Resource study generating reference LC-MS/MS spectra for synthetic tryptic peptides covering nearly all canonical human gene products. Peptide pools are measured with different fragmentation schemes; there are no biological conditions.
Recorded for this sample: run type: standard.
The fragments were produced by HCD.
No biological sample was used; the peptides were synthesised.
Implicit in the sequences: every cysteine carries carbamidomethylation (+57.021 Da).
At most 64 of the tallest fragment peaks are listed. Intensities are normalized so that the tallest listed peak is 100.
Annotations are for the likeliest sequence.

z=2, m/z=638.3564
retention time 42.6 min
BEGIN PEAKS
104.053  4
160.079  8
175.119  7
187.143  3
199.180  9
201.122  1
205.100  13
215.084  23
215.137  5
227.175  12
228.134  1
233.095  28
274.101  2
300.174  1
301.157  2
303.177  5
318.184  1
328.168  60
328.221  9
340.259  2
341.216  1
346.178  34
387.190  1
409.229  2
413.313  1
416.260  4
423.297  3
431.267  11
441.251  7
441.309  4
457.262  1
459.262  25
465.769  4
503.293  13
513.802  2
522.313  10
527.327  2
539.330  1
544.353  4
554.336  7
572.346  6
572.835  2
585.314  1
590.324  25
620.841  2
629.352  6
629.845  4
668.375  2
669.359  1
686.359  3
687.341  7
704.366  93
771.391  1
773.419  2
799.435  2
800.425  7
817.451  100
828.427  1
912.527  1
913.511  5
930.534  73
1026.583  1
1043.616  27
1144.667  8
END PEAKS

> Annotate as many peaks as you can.
175.119 = y1; 303.177 = y2; 416.260 = y3; 503.293 = y4; 590.324 = y5; 704.366 = y6; 817.451 = y7; 409.229 = y7(2+); 930.534 = y8; 465.769 = y8(2+); 1043.616 = y9; 522.313 = y9(2+); 1144.667 = y10; 572.835 = y10(2+); 233.095 = b2; 346.178 = b3; 459.262 = b4; 572.346 = b5; 773.419 = b7; 686.359 = y6-18; 687.341 = y6-17; 799.435 = y7-18; 800.425 = y7-17; 912.527 = y8-18; 913.511 = y8-17; 457.262 = y8-17(2+); 1026.583 = y9-17; 513.802 = y9-17(2+); 215.084 = b2-18; 328.168 = b3-18; 441.251 = b4-18; 554.336 = b5-18; 668.375 = b6-18; 669.359 = b6-17; 205.100 = a2; 318.184 = a3; 431.267 = a4; 544.353 = a5; 629.352 = parent-18(2+); 629.845 = parent-17(2+); 187.143 = internal TI-28; 199.180 = internal IL-28; 201.122 = internal SL; 215.137 = internal TI; 227.175 = internal IL; 228.134 = internal LN; 328.221 = internal TIL; 340.259 = internal ILL; 341.216 = internal LLN; 441.309 = internal TILL; 104.053 = imm M

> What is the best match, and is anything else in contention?
MTILLNSSLQR [99%]

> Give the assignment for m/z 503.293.
Peak m/z 503.293 -> y4: the last 4 residues (SLQR), charge 1+.